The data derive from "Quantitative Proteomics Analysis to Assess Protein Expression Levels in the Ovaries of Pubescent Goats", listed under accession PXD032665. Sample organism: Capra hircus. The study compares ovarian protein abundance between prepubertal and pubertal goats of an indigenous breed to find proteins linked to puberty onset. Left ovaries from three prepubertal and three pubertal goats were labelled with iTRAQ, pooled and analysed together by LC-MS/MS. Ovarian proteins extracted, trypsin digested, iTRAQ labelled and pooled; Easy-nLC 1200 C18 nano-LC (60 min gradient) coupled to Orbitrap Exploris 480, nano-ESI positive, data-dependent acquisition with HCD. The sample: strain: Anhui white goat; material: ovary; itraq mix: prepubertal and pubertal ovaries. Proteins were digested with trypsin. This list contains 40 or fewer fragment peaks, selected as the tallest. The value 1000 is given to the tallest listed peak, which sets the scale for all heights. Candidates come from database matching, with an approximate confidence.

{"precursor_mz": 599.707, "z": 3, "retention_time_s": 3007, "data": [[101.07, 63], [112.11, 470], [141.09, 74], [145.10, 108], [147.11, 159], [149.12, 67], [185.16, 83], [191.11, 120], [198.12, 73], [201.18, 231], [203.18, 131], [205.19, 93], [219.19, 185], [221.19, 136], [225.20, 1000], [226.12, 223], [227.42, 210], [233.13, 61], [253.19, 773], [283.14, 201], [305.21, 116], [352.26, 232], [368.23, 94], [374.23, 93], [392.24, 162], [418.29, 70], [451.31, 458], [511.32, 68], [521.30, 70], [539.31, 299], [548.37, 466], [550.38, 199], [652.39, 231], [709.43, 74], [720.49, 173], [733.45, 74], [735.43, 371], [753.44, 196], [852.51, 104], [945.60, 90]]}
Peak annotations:
| m/z | ion |
|---|---|
| 101.07 | imm. Q |
| 283.14 | internal-PQG |
| 305.21 | tag ion |
| 392.24 | b1 |
| 451.31 | y1 |
| 511.32 | a2 |
| 521.30 | b2-H2O |
| 539.31 | b2 |
| 550.38 | y2 |
| 652.39 | b3 |
| 720.49 | y4 |
| 735.43 | b4-H2O |
| 753.44 | b4 |
| 852.51 | b5 |
| 945.60 | y6 |
Best hit: (+304.21)-SFLTVPQGLVK(+304.21)
Assignment confidence: 0.99
Mods: an iTRAQ 8-plex tag on the N-terminus and an iTRAQ 8-plex tag on K11
Formula: C70[13C]14H141N19[15N]2O21
Explained intensity: 35%